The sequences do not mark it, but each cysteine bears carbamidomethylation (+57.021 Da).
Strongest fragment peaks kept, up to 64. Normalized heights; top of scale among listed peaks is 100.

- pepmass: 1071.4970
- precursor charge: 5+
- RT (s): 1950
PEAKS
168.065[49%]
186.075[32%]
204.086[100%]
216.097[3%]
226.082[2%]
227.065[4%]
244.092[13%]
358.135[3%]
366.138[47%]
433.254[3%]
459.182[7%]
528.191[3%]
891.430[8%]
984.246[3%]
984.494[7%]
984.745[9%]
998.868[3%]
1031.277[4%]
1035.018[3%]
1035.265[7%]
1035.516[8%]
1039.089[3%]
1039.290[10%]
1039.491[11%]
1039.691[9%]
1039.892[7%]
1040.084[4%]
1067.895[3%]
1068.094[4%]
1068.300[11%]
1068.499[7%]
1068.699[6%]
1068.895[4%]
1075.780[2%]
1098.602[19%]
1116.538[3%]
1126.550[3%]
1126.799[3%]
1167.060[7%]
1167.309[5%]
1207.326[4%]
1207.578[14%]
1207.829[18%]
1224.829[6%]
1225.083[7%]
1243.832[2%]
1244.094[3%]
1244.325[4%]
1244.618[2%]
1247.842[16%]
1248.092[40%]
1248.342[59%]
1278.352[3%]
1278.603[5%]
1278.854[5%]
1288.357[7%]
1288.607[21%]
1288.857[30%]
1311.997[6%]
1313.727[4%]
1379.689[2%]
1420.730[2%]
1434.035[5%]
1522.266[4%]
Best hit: unknown
Measured neutral mass: 5352.449 Da

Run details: Proteins were subjected to digestion with trypsin. Fragmentation was done with HCD.